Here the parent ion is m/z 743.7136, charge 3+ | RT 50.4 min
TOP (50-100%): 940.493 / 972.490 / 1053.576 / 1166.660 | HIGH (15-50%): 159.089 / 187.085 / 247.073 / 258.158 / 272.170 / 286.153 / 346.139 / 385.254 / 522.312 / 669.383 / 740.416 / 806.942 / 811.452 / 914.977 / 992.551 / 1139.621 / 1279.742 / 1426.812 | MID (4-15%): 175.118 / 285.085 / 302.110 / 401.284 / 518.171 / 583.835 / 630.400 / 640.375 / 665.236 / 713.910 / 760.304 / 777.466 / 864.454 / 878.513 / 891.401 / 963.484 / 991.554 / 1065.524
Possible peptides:
1. VWDTDGEFLLIEAAFHLPR, 0.99
Modified residues: none
Formula: C105H153N25O29
Calculated mass: 2228.1266 Da
Error: -3.4 ppm
Intensity explained: 77%
Bond coverage: 17 of 18
Observed mass: 2228.119 Da
Order taken from the database: G6-E7
Fragment matches: 159.089 -> imm. W, 175.118 -> y1, 258.158 -> a2, 272.170 -> y2, 286.153 -> b2, 302.110 -> internal WD, 385.254 -> y3, 522.312 -> y4, 583.835 -> y10++, 640.375 -> y11++, 669.383 -> y5, 713.910 -> y12++, 740.416 -> y6, 806.942 -> y14++, 811.452 -> y7, 864.454 -> y15++, 914.977 -> y16++, 940.493 -> y8, 963.484 -> y17-H2O++, 972.490 -> y17++, 1053.576 -> y9, 1065.524 -> y18++, 1166.660 -> y10, 1279.742 -> y11, 1426.812 -> y12

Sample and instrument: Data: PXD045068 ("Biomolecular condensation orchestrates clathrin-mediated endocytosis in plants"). This sample is of Arabidopsis thaliana origin. PSB-D Arabidopsis cell suspension cultures expressing AtEH1-linker-TurboID; biotinylated proteins streptavidin-enriched and digested; LC-MS/MS on Q Exactive; Mascot search; enrichment scored against unrelated-bait TurboID datasets. The digestion used trypsin. Source instrument: Q Exactive.